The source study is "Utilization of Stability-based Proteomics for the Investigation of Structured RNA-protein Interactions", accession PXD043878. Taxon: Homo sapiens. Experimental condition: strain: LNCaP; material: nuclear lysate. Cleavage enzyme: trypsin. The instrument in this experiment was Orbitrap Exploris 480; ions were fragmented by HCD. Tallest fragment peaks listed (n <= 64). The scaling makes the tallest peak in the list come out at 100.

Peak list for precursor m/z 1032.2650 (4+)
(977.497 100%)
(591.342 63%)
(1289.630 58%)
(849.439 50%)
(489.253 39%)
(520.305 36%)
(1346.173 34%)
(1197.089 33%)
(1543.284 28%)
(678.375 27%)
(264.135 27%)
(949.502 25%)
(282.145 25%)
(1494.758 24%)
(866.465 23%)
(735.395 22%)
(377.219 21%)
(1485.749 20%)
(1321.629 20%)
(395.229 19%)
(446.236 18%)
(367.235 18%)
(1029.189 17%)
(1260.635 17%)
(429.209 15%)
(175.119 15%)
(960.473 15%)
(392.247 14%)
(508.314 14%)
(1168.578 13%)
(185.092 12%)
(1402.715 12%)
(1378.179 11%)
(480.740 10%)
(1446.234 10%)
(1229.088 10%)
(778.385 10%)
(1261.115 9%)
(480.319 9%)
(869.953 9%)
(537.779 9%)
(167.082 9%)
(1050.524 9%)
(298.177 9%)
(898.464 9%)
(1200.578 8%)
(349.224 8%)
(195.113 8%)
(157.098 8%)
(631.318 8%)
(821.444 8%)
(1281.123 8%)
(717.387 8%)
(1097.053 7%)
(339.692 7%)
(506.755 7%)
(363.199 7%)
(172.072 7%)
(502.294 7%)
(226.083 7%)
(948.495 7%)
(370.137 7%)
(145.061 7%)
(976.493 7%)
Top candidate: (+304.21)-SQASGNQPPSILGQGGSAQNM(+15.99)GPRPGAPSQGLFGQPSSR, almost certain
Elemental formula: C166[13C]7H278N54[15N]2O59S; Monoisotopic mass: 4125.0371 Da; Error: -1.5 ppm; Intensity explained: 74%; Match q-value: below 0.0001; Source protein: Nuclear receptor coactivator 5 (NCOA5, Q9HCD5); Protein positions: 477-515; Protein's organism: Homo sapiens; Residues whose order the peaks leave open: P8-I11, G13-Q14, G16-M21, P23-R24, P25-A27, P28-Q30, G31-L32, G34-Q35, P36-S38
Explained peaks:
m/z 145.061: internal SG
m/z 157.098: internal PS-CO
m/z 167.082: internal PS-H2O
m/z 172.072: internal GN
m/z 175.119: y1
m/z 185.092: internal PS
m/z 195.113: internal PP
m/z 264.135: internal PPS-H2O
m/z 282.145: internal PPS
m/z 298.177: internal PSI
m/z 392.247: b1
m/z 395.229: internal PPSI
m/z 429.209: y4-NH3
m/z 446.236: y4
m/z 502.294: b2-H2O
m/z 508.314: internal PPSIL
m/z 520.305: b2
m/z 591.342: b3
m/z 631.318: y6
m/z 678.375: b4
m/z 717.387: b5-H2O
m/z 735.395: b5
m/z 778.385: y7
m/z 821.444: a6
m/z 849.439: b6
m/z 869.953: y17^2
m/z 898.464: y18^2
m/z 948.495: y9
m/z 949.502: a7
m/z 960.473: b7-NH3
m/z 977.497: b7
m/z 1050.524: y32^3
m/z 1168.578: y24-CH4SO^2
m/z 1197.089: y25-CH4SO^2
m/z 1200.578: y24^2
m/z 1229.088: y25^2
m/z 1260.635: y12
m/z 1289.630: y27-CH4SO^2
m/z 1321.629: y27^2
m/z 1346.173: y28-CH4SO^2
m/z 1378.179: y28^2
m/z 1485.749: y15